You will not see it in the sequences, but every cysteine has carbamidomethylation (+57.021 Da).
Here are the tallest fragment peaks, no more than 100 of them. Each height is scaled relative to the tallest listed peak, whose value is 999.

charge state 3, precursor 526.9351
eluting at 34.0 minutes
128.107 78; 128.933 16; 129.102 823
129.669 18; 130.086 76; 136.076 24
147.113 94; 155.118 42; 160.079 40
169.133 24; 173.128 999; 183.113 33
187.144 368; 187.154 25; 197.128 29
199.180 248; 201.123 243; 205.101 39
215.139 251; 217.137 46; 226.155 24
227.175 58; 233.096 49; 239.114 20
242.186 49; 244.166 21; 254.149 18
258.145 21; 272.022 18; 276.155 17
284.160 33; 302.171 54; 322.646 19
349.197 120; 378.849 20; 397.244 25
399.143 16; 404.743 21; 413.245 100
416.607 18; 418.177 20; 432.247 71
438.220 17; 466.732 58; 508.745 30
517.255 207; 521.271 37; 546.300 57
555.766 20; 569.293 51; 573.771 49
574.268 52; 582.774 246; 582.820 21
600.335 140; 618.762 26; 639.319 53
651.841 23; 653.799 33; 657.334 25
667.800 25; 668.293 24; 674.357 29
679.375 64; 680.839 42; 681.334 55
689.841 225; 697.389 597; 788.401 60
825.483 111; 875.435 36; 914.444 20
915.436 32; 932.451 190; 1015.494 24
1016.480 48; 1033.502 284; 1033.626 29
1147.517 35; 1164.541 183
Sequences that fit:
1. TVTLMTGSNQNREK: 99%
Formula: C63H111N21O24S
Calculated mass: 1577.7832 Da
Mass error: +0.2 ppm
Share of listed intensity explained: 69%
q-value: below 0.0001
Taxon: Trichoplusia ni
Order not fixed by the main ion series: T1-V2, N11-R12
Fragment matches:
129.102: y1-H2O
130.086: y1-NH3
147.113: y1
173.128: a2
183.113: b2-H2O
187.144: int. TL-CO
197.128: int. TL-H2O
201.123: b2
205.101: int. MT-CO
215.139: int. TL
233.096: int. MT
258.145: y2-H2O
276.155: y2
284.160: b3-H2O
302.171: b3
397.244: b4-H2O
438.220: y7++
466.732: y8++
508.745: y9-NH3++
517.255: y9++
546.300: b5
573.771: y10-H2O++
574.268: y10-NH3++
582.774: y10++
639.319: y11++
657.334: y5-NH3
674.357: y5
680.839: y12-H2O++
681.334: y12-NH3++
689.841: y12++
788.401: y6
875.435: y7
914.444: y8-H2O
915.436: y8-NH3
932.451: y8
1015.494: b10-H2O
1016.480: b10-NH3
1033.502: b10
1147.517: y10-NH3
1164.541: y10

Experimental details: In terms of species, the sample is from Trichoplusia ni. Recorded for this sample: strain: High Five cells; material: purified recombinant human UBR4/KCMF1/CALM1 complex with copurified insect proteins; extract: HisTrap affinity and size-exclusion purification. enzyme=trypsin. Fragmentation was carried out by HCD, with Orbitrap Exploris 480 as the instrument.